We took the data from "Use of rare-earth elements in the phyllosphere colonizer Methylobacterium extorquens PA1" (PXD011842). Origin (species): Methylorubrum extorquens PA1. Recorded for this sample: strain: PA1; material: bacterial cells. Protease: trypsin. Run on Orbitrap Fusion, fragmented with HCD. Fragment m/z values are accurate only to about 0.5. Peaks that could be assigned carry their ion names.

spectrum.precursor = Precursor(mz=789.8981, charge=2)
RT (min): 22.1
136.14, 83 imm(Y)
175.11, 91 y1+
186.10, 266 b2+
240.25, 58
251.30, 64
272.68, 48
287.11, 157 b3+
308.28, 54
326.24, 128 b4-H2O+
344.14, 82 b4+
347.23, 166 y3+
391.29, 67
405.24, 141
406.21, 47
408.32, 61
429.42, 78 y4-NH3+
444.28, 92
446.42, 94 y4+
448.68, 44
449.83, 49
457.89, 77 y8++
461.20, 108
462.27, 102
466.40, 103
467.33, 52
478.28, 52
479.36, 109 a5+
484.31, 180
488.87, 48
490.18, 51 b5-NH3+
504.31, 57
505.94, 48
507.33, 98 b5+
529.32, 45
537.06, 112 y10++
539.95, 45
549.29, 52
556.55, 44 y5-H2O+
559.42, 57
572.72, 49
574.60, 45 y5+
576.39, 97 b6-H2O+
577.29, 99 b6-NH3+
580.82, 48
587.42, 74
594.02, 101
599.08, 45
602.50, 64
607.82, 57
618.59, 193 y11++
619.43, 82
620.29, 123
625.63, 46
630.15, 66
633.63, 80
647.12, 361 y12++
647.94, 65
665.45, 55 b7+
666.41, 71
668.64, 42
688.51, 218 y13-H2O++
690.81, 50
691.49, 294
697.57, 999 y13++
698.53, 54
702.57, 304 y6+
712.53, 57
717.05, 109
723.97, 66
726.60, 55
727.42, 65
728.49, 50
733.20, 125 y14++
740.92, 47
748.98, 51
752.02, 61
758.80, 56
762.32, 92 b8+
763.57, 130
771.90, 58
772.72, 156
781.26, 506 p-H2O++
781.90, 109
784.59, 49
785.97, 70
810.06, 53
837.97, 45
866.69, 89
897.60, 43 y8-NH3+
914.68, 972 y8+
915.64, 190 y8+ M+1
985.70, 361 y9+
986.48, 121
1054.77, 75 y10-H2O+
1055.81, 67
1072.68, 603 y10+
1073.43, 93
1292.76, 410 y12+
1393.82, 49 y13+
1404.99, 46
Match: NATGYSAPDQKVTAR (confident, 99%)
Mods: none | Error: +1.2 ppm | Matched intensity: 61% | Backbone bonds with an ion: 13 of 14 | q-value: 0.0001 | Precursor neutral mass: 1577.782 Da | Residues the ladder does not order: T13-A14